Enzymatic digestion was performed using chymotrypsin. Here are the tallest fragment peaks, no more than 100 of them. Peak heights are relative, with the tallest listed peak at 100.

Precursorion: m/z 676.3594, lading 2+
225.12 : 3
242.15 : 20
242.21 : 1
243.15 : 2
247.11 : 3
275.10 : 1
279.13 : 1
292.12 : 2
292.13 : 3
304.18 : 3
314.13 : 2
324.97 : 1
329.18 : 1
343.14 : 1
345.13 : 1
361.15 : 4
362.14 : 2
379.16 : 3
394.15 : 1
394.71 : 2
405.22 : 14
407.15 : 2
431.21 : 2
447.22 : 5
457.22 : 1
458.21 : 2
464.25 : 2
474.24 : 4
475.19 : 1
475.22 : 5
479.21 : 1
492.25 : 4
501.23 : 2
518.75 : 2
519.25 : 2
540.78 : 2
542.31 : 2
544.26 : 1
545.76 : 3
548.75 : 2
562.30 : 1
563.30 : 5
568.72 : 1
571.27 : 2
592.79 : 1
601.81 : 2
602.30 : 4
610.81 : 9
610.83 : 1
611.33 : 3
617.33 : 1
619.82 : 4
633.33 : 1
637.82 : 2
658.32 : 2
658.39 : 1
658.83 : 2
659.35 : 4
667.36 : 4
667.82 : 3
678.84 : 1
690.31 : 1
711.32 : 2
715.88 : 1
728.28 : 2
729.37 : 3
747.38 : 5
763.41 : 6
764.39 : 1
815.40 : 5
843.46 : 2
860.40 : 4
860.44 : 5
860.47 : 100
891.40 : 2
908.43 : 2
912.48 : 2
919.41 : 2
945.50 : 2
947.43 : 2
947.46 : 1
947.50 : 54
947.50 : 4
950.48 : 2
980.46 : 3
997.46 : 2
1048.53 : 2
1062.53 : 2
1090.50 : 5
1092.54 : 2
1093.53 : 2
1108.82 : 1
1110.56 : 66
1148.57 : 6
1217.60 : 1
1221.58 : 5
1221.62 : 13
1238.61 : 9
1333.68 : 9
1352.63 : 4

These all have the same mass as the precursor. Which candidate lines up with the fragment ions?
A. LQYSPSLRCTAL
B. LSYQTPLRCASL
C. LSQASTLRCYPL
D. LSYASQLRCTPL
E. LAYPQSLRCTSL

It's A: LQYSPSLRCTAL.

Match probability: 99%
What each peak is: [(225.12, "b2-NH3"), (242.15, "b2"), (304.18, "y3"), (405.22, "b3"), (464.25, "b8-H2O^2"), (474.24, "b4-H2O"), (475.22, "b4-NH3"), (492.25, "b4"), (563.30, "y5"), (601.81, "b11-H2O^2"), (602.30, "b11-NH3^2"), (610.81, "b11^2"), (619.82, "y11^2"), (658.32, "b6-H2O"), (659.35, "y6-NH3"), (667.36, "precursor-H2O^2"), (763.41, "y7"), (860.47, "y8"), (947.50, "y9"), (1048.53, "b9"), (1092.54, "y10-H2O"), (1093.53, "y10-NH3"), (1110.56, "y10"), (1221.58, "y11-NH3"), (1238.61, "y11")]